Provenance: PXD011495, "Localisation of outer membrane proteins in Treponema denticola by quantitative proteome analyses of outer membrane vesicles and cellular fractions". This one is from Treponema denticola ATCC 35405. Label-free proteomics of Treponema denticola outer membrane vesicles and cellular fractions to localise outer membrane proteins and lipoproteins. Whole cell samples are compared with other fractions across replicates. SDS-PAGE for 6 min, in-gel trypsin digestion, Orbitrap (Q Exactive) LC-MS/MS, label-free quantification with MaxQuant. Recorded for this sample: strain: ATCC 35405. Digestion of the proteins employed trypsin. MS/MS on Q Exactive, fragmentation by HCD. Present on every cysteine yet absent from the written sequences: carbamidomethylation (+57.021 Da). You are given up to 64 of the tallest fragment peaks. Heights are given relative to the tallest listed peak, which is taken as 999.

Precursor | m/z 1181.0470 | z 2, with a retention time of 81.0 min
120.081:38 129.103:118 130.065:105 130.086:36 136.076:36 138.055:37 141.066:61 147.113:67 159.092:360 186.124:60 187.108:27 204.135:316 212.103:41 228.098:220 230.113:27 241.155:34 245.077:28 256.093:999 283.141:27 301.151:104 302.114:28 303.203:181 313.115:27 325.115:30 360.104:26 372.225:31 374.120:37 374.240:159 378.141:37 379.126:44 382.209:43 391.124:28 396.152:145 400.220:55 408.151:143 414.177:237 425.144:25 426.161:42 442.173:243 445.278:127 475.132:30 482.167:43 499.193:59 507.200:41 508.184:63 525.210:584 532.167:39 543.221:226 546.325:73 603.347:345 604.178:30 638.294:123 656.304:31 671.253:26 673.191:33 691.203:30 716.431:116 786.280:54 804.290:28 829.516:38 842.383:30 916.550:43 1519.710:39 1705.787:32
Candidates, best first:
  [Delta:H(2)C(2)]-NDWTLWDDDEESLIGTAAVGK (confidence 90%)
Mods: an acetaldehyde adduct on the N-terminus; Bond coverage: 16 of 20; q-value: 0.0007; Precursor neutral mass: 2360.079 Da
Labelled peaks: y1-H2O (129.103) | y1-NH3 (130.086) | b1 (141.066) | y1 (147.113) | imm(W) (159.092) | y2-H2O (186.124) | y2-NH3 (187.108) | y2 (204.135) | int(GTA-H2O) (212.103) | a2 (228.098) | int(GTA) (230.113) | int(DE) (245.077) | b2 (256.093) | int(GTAA) (301.151) | int(DW) (302.114) | y3 (303.203) | int(DDE) (360.104) | int(DEE) (374.120) | y4 (374.240) | a3 (414.177) | b3-NH3 (425.144) | b3 (442.173) | y5 (445.278) | int(DDDE) (475.132) | b4-H2O (525.210) | int(WDDD) (532.167) | b4 (543.221) | y6 (546.325) | y7 (603.347) | b5-H2O (638.294) | b5 (656.304) | y8 (716.431) | y9 (829.516) | b6 (842.383) | y10 (916.550) | y15 (1519.710) | y16 (1705.787)